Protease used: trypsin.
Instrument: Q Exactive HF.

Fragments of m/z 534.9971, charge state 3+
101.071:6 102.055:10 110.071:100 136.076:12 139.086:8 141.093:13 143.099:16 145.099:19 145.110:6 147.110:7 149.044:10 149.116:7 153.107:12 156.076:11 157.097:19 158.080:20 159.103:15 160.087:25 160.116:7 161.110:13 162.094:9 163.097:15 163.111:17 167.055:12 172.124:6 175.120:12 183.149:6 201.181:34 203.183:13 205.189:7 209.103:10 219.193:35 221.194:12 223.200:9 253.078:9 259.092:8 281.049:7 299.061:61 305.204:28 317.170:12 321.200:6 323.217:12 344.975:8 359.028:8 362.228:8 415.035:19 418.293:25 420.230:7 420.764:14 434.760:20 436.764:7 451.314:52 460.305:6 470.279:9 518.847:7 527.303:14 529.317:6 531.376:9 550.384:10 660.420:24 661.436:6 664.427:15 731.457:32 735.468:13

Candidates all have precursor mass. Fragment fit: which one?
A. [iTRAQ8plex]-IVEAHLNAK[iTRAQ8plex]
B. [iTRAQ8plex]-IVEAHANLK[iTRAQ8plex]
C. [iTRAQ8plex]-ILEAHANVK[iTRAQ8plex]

Option: C; peptide: [iTRAQ8plex]-ILEAHANVK[iTRAQ8plex].

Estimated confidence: 99%
Peaks accounted for: 102.055 = imm E; 110.071 = imm H; 418.293 = b1; 434.760 = b5++; 436.764 = y5++; 451.314 = y1; 470.279 = b6++; 527.303 = b7++; 529.317 = precursor-NH3+++; 531.376 = b2; 550.384 = y2; 660.420 = b3; 664.427 = y3; 731.457 = b4; 735.468 = y4